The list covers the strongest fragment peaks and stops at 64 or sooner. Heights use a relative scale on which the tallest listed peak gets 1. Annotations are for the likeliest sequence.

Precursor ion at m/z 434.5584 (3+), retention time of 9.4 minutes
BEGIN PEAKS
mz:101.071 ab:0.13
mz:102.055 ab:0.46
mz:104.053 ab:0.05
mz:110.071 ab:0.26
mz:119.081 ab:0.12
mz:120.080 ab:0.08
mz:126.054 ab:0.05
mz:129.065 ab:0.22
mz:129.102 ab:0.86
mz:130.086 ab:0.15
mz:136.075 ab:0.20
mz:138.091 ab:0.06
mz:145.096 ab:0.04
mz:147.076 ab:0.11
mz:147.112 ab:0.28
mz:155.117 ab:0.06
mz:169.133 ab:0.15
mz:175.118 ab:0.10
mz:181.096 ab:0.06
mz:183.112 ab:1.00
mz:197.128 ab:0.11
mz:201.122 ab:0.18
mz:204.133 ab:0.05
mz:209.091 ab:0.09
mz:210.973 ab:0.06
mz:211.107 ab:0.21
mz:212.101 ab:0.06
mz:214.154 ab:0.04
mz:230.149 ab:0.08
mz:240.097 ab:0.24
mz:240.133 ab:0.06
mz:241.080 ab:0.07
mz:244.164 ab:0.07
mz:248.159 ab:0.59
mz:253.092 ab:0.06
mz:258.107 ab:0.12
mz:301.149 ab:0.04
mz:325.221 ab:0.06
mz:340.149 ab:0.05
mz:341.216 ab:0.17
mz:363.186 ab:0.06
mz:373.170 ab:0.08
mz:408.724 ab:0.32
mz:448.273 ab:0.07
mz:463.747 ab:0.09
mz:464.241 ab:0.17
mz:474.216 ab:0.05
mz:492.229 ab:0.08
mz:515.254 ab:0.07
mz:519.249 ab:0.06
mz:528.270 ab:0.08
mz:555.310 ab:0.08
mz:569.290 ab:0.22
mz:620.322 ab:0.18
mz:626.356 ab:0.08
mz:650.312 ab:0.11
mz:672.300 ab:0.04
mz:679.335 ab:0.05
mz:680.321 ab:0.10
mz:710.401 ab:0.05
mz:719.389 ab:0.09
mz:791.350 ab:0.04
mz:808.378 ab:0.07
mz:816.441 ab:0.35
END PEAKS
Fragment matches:
- 147.11: y1
- 248.16: y2
- 363.19: y3
- 492.23: y4
- 620.32: y5
- 719.39: y6
- 816.44: y7
- 408.72: y7^2
- 129.10: y1-H2O
- 130.09: y1-NH3
- 230.15: y2-H2O
- 474.22: y4-H2O
- 463.75: y8-H2O^2
- 464.24: y8-NH3^2
- 528.27: y9-H2O^2
- 211.11: b2-H2O
- 340.15: b3-H2O
- 102.06: a1
- 201.12: a2
- 325.22: PVK internal
- 373.17: KED internal
- 569.29: PVKED internal
- 101.07: immonium Q
Best candidate: EVEQPVKEDTK (confidence 0.99)
Modifications: none | Formula: C55H92N14O22 | Theoretical neutral mass: 1300.6511 Da | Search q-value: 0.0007 | Protein: Apoptotic chromatin condensation inducer in the nucleus-like isoform X1 (LOC116289686, A0A6P8H7U3) | Residues: 857-867 | Order not fixed by the main ion series: E1-Q4

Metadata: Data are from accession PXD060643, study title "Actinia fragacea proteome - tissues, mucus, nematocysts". Origin (species): Actinia fragacea. The sample: extract: SDT buffer protein extract, trypsin digest. The peptides come from proteins digested with trypsin. Analysis was carried out on Q Exactive HF.